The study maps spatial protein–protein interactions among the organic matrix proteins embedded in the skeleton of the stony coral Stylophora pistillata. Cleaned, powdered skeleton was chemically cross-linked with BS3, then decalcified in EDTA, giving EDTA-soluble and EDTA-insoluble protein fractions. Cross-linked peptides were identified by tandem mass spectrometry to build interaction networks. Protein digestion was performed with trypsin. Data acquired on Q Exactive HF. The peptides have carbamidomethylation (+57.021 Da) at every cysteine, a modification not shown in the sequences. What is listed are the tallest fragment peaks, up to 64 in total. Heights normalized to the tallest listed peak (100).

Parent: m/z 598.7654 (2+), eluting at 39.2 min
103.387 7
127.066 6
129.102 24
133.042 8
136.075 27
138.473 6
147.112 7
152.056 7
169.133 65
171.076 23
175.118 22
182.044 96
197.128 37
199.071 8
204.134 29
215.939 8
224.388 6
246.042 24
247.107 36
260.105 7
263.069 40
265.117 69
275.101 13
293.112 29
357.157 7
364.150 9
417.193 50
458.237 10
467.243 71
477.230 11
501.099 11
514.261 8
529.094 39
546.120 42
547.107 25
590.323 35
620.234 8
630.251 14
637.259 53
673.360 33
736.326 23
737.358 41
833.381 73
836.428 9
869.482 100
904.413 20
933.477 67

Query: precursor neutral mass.
1195.516 Da, i.e. (m/z − 1.00728) × 2.

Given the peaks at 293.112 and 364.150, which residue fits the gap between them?
The gap comes to 71.038. The residue that fits is alanine (A), residue mass 71.037.

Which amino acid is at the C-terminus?
Lysine, symbol K.

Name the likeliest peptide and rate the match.
EYAPVCGTDGK (confidence 99%)

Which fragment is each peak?
147.112 → y1
204.134 → y2
477.230 → y5
637.259 → y6
736.326 → y7
833.381 → y8
417.193 → y8²⁺
904.413 → y9
293.112 → b2
364.150 → b3
129.102 → y1-H2O
620.234 → y6-NH3
275.101 → b2-H2O
265.117 → a2
357.157 → internal-PVC
630.251 → internal-PVCGTD
133.042 → imm C(cam)
136.075 → imm Y

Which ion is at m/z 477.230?
The peak at m/z 477.230 comes from y5, that is, the last 5 residues (GTDGK), charge 1+.